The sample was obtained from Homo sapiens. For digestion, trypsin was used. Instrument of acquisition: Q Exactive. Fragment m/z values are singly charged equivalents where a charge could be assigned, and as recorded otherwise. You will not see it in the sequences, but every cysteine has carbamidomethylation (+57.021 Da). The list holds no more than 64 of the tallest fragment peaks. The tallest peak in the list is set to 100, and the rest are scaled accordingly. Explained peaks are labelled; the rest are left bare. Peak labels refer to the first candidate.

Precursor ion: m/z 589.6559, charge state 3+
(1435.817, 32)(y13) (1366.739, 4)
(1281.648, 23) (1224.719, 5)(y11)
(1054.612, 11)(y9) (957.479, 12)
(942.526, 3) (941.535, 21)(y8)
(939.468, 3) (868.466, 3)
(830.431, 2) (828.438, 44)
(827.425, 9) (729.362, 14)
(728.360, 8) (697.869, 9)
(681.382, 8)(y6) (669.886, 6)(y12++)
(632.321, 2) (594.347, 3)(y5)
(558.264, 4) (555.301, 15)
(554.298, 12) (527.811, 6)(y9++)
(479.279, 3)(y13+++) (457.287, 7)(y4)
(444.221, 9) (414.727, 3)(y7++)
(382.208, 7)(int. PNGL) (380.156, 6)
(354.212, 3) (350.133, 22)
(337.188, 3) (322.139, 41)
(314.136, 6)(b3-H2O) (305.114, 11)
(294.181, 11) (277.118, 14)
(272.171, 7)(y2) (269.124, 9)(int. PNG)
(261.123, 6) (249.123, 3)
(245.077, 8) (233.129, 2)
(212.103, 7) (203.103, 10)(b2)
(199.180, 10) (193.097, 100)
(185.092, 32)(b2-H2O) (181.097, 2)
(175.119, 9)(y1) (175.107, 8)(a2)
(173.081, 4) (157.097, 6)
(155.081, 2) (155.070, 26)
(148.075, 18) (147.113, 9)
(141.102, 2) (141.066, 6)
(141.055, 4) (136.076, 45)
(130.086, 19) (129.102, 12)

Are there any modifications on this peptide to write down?
The answer is no.

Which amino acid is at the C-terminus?
R, that is, arginine.

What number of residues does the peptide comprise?
Residues: 16.

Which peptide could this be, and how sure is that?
{"TTEPNGLILFSHGKPR": "99%"}